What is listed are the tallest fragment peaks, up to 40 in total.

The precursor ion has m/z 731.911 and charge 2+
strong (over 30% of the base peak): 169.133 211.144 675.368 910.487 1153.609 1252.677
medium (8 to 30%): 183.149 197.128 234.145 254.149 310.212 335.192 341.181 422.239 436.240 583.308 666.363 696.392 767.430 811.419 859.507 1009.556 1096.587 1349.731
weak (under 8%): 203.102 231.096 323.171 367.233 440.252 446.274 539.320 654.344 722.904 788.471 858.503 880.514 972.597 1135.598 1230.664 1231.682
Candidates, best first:
- IPVGSVVDIFTTSK (prob. 99%)
Modifications: none | Calculated mass: 1461.8079 Da | Intensity explained: 91% | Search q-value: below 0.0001 | Stretches of unproven order: S13-K14
Labelled peaks:
int(PV-CO) 169.133
a2 183.149
int(PV) 197.128
int(TT) 203.102
b2 211.144
y2 234.145
int(PVG) 254.149
b3 310.212
y3 335.192
int(PVGS) 341.181
b4 367.233
y4 436.240
int(PVGSV) 440.252
int(PVGSVV) 539.320
y5 583.308
y13-H2O++ 666.363
y13++ 675.368
y6 696.392
prec-H2O++ 722.904
b8 767.430
y7 811.419
b9 880.514
y8 910.487
y9 1009.556
y10 1096.587
y11-H2O 1135.598
y11 1153.609
y12 1252.677
y13 1349.731

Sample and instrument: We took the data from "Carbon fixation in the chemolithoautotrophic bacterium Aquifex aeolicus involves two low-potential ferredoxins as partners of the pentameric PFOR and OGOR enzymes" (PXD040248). Material from Aquifex aeolicus was analysed. Digestion of the proteins employed trypsin. Spectra from Q Exactive, fragmentation method HCD.